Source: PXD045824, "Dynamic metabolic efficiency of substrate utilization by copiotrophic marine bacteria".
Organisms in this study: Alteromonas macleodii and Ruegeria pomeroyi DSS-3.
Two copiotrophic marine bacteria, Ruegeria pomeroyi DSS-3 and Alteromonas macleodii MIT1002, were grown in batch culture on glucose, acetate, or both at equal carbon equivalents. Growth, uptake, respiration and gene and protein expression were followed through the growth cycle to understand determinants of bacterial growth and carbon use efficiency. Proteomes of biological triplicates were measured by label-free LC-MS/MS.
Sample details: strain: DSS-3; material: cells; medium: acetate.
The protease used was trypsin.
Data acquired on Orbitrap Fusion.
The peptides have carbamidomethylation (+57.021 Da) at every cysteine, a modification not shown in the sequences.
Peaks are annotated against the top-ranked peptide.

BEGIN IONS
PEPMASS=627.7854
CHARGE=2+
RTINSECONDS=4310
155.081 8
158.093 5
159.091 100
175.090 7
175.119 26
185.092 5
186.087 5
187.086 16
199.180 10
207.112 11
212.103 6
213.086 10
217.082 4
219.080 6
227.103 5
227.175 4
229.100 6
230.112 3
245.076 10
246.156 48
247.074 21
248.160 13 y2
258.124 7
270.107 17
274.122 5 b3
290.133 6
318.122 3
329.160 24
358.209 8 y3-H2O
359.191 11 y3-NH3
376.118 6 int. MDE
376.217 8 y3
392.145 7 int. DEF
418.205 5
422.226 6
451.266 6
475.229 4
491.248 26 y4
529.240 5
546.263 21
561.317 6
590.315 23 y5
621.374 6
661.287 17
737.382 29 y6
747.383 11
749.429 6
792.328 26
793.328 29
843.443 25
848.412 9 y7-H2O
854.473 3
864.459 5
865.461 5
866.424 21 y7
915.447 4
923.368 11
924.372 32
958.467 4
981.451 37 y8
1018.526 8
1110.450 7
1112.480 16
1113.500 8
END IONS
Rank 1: AAMDEFVDQTK - confident
Modifications: none
Chemical formula: C53H83N13O20S
Precursor mass error: -2.8 ppm
Backbone bonds with an ion: 7 of 10
Protein: GIY-YIG domain-containing protein (SPO2736, Q5LPW2)
Protein positions: 153-163
Organism: Ruegeria pomeroyi
Neutral mass: 1253.556 Da
Residues the ladder does not order: A1-M3, T10-K11